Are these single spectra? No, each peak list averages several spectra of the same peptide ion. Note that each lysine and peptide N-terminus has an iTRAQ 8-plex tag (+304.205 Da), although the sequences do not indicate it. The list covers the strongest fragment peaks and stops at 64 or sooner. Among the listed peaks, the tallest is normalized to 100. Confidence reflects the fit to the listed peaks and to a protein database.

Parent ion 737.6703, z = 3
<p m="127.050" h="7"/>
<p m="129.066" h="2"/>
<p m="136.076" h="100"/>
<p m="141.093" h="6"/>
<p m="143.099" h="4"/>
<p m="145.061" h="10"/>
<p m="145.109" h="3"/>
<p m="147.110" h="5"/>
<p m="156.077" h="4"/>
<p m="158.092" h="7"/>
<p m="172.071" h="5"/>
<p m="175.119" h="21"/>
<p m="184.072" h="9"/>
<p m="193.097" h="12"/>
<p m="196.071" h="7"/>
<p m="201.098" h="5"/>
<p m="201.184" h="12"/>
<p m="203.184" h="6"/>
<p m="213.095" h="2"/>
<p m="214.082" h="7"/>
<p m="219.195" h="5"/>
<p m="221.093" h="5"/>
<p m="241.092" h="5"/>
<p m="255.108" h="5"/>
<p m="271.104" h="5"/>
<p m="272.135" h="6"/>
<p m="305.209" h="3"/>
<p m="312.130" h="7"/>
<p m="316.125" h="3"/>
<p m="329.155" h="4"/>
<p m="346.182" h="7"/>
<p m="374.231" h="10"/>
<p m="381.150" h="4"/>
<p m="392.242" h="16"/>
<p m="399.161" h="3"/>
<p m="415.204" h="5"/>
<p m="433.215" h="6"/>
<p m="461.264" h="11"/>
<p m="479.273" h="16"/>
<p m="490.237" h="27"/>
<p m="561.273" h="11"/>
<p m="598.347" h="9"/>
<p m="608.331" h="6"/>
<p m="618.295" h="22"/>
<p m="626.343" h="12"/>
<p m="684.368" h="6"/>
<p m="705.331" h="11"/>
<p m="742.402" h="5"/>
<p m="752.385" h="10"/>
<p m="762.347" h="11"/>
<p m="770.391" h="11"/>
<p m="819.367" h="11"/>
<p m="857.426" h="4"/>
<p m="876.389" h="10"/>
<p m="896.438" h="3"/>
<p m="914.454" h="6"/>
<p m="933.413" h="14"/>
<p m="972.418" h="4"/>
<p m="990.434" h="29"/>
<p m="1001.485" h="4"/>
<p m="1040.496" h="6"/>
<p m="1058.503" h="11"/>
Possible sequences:
#1 SSFGSSGSGYGGGGGSGAGSGNR | 0.99
Elemental formula: C81[13C]7H135N30[15N]O36
From protein: RNA-binding protein CP29B, chloroplastic (CP29B, Q9ZUU4)
Location: 183-205
Order taken from the database: G4-S5, G21-N22
Ion assignments:
<p m="127.050" h="7"/> = int GS-H2O
<p m="129.066" h="2"/> = int GA
<p m="136.076" h="100"/> = immonium Y
<p m="141.093" h="6"/> = ?
<p m="143.099" h="4"/> = ?
<p m="145.061" h="10"/> = int GS
<p m="145.109" h="3"/> = ?
<p m="147.110" h="5"/> = ?
<p m="156.077" h="4"/> = ?
<p m="158.092" h="7"/> = y1-NH3
<p m="172.071" h="5"/> = int GN
<p m="175.119" h="21"/> = y1
<p m="184.072" h="9"/> = ?
<p m="193.097" h="12"/> = int GY-CO
<p m="196.071" h="7"/> = ?
<p m="201.098" h="5"/> = ?
<p m="201.184" h="12"/> = ?
<p m="203.184" h="6"/> = ?
<p m="213.095" h="2"/> = ?
<p m="214.082" h="7"/> = ?
<p m="219.195" h="5"/> = ?
<p m="221.093" h="5"/> = int GY
<p m="241.092" h="5"/> = ?
<p m="255.108" h="5"/> = ?
<p m="271.104" h="5"/> = ?
<p m="272.135" h="6"/> = y2-NH3
<p m="305.209" h="3"/> = cleaved tag
<p m="312.130" h="7"/> = ?
<p m="316.125" h="3"/> = int GSGN
<p m="329.155" h="4"/> = y3-NH3
<p m="346.182" h="7"/> = y3
<p m="374.231" h="10"/> = ?
<p m="381.150" h="4"/> = ?
<p m="392.242" h="16"/> = b1
<p m="399.161" h="3"/> = ?
<p m="415.204" h="5"/> = y4-H2O
<p m="433.215" h="6"/> = y4
<p m="461.264" h="11"/> = b2-H2O
<p m="479.273" h="16"/> = b2
<p m="490.237" h="27"/> = y5
<p m="561.273" h="11"/> = y6
<p m="598.347" h="9"/> = a3
<p m="608.331" h="6"/> = b3-H2O
<p m="618.295" h="22"/> = y7
<p m="626.343" h="12"/> = b3
<p m="684.368" h="6"/> = ?
<p m="705.331" h="11"/> = y8
<p m="742.402" h="5"/> = a5
<p m="752.385" h="10"/> = b5-H2O
<p m="762.347" h="11"/> = y9
<p m="770.391" h="11"/> = b5
<p m="819.367" h="11"/> = y10
<p m="857.426" h="4"/> = b6
<p m="876.389" h="10"/> = y11
<p m="896.438" h="3"/> = b7-H2O
<p m="914.454" h="6"/> = b7
<p m="933.413" h="14"/> = y12
<p m="972.418" h="4"/> = y13-H2O
<p m="990.434" h="29"/> = y13
<p m="1001.485" h="4"/> = b8
<p m="1040.496" h="6"/> = b9-H2O
<p m="1058.503" h="11"/> = b9

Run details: Biological source: Arabidopsis thaliana. Fragmented using HCD.